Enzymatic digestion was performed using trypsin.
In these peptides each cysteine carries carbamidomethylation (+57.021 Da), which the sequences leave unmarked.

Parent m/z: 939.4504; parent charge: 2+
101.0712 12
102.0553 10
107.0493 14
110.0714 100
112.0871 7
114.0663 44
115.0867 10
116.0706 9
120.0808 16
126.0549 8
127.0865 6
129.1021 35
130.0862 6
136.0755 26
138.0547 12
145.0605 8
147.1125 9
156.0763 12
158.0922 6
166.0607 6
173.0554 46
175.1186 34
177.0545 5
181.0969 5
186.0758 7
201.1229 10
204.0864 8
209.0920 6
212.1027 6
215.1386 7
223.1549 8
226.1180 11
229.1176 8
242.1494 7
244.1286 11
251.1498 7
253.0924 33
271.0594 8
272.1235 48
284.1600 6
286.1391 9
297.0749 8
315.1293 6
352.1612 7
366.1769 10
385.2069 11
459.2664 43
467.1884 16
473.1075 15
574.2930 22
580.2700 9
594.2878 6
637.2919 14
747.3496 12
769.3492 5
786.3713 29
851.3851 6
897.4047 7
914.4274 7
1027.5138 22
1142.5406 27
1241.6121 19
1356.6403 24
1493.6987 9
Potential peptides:
#1 (carb)-EVIHDVDIQPDDAAAAR (90%)
Chemical formula: C78H124N24O30
Monoisotopic mass: 1876.8915 Da
Mass error: -2.8 ppm
Explained intensity: 67%
Cleavages seen: 12 of 16
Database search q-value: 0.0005
Order not fixed by the main ion series: P10-D11
Peak annotations:
101.0712 12 Q immonium
102.0553 10 E immonium
107.0493 14 unknown
110.0714 100 H immonium
112.0871 7 R-NH3 immonium
114.0663 44 unknown
115.0867 10 unknown
116.0706 9 unknown
120.0808 16 unknown
126.0549 8 unknown
127.0865 6 unknown
129.1021 35 unknown
130.0862 6 unknown
136.0755 26 unknown
138.0547 12 unknown
145.0605 8 a1
147.1125 9 unknown
156.0763 12 unknown
158.0922 6 y1-NH3
166.0607 6 unknown
173.0554 46 b1
175.1186 34 y1
177.0545 5 unknown
181.0969 5 unknown
186.0758 7 unknown
201.1229 10 int DI-CO
204.0864 8 unknown
209.0920 6 unknown
212.1027 6 unknown
215.1386 7 unknown
223.1549 8 int IH-CO
226.1180 11 int QP
229.1176 8 int DI
242.1494 7 int IQ
244.1286 11 a2
251.1498 7 int IH
253.0924 33 int HD
271.0594 8 unknown
272.1235 48 b2
284.1600 6 unknown
286.1391 9 unknown
297.0749 8 unknown
315.1293 6 unknown
352.1612 7 int HDV
366.1769 10 int IHD
385.2069 11 b3
459.2664 43 y5
467.1884 16 int HDVD
473.1075 15 unknown
574.2930 22 y6
580.2700 9 unknown
594.2878 6 unknown
637.2919 14 b5
747.3496 12 y14++
769.3492 5 y8-NH3
786.3713 29 y8
851.3851 6 b7
897.4047 7 y9-NH3
914.4274 7 y9
1027.5138 22 y10
1142.5406 27 y11
1241.6121 19 y12
1356.6403 24 y13
1493.6987 9 y14